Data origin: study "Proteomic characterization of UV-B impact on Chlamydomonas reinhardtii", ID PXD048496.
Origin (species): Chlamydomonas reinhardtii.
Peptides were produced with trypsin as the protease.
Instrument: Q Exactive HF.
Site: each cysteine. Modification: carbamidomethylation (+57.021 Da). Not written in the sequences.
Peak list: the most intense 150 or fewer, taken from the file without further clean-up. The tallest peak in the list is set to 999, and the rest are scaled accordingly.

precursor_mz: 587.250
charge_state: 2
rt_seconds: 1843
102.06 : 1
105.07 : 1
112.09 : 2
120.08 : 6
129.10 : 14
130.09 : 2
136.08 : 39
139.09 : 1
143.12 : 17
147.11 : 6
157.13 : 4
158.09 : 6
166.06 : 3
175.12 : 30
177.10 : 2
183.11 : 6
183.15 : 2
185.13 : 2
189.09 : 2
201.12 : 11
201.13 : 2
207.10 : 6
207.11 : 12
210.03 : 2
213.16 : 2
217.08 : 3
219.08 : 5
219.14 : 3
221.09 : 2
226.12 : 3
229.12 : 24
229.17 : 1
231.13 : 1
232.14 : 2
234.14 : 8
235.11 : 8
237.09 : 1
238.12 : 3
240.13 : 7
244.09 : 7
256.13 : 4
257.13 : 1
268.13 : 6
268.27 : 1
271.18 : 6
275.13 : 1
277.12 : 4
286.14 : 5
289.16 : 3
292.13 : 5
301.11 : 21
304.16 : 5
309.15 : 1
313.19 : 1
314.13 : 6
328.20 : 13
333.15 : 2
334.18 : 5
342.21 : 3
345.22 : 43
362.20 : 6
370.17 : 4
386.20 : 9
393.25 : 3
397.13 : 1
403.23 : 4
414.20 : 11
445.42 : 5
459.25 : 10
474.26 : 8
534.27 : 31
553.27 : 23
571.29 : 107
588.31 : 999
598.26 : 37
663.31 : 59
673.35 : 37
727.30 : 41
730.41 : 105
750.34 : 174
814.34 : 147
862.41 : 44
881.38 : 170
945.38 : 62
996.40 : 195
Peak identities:
  175.12 y1 +R
  304.16 y2 +E
  598.26 y4 +YM
  727.30 y5 +E
  814.34 y6 +S
  945.38 y7 +M
  229.12 b2 +LD
  158.09 y1-NH3
  201.12 a2
  102.06 Imm-E
  112.09 Imm-R-NH3
  136.08 Imm-Y
Call: LDMSEYMER, 99%
Modifications: none
Theoretical neutral mass: 1172.4842 Da
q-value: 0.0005
Source protein: Clp R domain-containing protein (CHLRE_10g465550v5, A0A2K3DC78)
Position in protein: 702-710
Organism: Chlamydomonas reinhardtii
Measured neutral mass: 1172.485 Da
Order taken from the database: L1-D2, Y6-M7